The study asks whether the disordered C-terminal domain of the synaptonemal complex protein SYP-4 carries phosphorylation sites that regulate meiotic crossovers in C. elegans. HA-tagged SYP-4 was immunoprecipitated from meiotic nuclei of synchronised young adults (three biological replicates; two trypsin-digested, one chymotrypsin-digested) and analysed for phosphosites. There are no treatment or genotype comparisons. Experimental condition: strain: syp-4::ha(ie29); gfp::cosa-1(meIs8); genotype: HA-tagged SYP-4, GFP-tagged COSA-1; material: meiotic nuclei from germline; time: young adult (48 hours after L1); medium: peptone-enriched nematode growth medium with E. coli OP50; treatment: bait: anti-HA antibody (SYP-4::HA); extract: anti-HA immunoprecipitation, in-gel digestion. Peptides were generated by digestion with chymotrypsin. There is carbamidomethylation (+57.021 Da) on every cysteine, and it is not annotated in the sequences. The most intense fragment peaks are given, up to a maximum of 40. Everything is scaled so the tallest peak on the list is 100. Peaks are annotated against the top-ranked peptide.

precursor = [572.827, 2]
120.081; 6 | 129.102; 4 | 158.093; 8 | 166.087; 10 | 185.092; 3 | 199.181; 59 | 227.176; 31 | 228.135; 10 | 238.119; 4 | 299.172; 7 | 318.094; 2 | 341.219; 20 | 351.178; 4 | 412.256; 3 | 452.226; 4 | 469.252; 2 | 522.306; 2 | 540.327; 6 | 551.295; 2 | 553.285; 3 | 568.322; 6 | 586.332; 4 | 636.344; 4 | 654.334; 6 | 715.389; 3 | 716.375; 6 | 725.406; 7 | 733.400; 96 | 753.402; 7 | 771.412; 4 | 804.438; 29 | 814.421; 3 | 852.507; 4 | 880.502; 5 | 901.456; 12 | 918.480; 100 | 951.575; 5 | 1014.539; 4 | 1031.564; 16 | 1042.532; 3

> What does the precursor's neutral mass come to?
Neutral mass = 2 × (m/z − 1.00728) = 1143.639 Da.

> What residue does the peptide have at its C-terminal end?
That is phenylalanine (F).

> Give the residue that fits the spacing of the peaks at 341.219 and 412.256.
Taking the difference yields 71.037, in agreement with alanine (A), residue mass 71.037.

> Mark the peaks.
120.081: Imm-F
166.087: y1
199.181: a2
227.176: b2
228.135: int(LN)
299.172: int(LNA)
341.219: b3
412.256: b4
469.252: int(PNRT)
522.306: y4
568.322: int(PNRTV)
636.344: y5
715.389: y6-H2O
716.375: y6-NH3
733.400: y6
804.438: y7
852.507: a8
880.502: b8
901.456: y8-NH3
918.480: y8
1014.539: y9-NH3
1031.564: y9

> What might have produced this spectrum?
ILNAPNRTVF
Probability correct: 0.99

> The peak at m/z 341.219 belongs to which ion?
Ion b3 is the peak at m/z 341.219: the first 3 residues (ILN), charge 1+.

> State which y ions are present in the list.
y1, y4, y5, y6, y7, y8 and y9.

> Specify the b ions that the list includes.
b2, b3, b4 and b8.

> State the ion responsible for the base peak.
m/z 918.480 corresponds to y8, i.e. the last 8 residues (NAPNRTVF), charge 1+.